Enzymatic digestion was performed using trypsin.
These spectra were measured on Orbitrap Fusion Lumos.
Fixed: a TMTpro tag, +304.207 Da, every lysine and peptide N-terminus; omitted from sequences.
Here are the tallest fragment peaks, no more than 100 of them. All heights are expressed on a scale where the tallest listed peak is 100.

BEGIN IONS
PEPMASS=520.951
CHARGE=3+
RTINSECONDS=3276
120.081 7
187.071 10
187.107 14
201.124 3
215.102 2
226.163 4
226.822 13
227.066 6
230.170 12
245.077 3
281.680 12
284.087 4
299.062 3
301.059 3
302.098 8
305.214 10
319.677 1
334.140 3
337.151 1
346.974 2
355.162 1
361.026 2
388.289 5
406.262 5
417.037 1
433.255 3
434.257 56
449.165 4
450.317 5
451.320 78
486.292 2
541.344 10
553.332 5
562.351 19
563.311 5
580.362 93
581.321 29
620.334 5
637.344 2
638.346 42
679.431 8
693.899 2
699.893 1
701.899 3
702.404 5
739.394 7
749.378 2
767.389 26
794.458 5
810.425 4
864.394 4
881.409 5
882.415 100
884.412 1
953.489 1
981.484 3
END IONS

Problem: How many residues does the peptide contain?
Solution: 8 residues.

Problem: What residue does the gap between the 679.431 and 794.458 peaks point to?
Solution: The residue matching the gap of 115.027 is aspartate (D), residue mass 115.027.

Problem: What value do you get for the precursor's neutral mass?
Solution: Applying (m/z − 1.00728) × 3 yields 1559.831 Da.

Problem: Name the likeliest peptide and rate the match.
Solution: EFGEDVEK - confident

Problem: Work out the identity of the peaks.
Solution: 120.081: F immonium; 187.071: int(GE); 187.107: int(DV-CO); 215.102: int(DV); 226.163: y1++; 227.066: int(ED-H2O); 245.077: int(ED); 281.680: y2-H2O++; 284.087: int(GED-H2O); 302.098: int(GED); 305.214: whole tag; 334.140: int(FGE); 406.262: a1; 434.257: b1; 449.165: int(FGED); 451.320: y1; 553.332: a2; 562.351: y2-H2O; 563.311: b2-H2O; 580.362: y2; 581.321: b2; 620.334: b3-H2O; 638.346: b3; 679.431: y3; 739.394: a4; 749.378: b4-H2O; 767.389: b4; 794.458: y4; 882.415: b5; 953.489: a6; 981.484: b6

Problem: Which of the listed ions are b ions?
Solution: b1, b2, b3, b4, b5 and b6.

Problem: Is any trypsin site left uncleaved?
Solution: Missed cleavages: none.

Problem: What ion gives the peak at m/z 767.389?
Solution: m/z 767.389, ion b4, the first 4 residues (EFGE), charge 1+.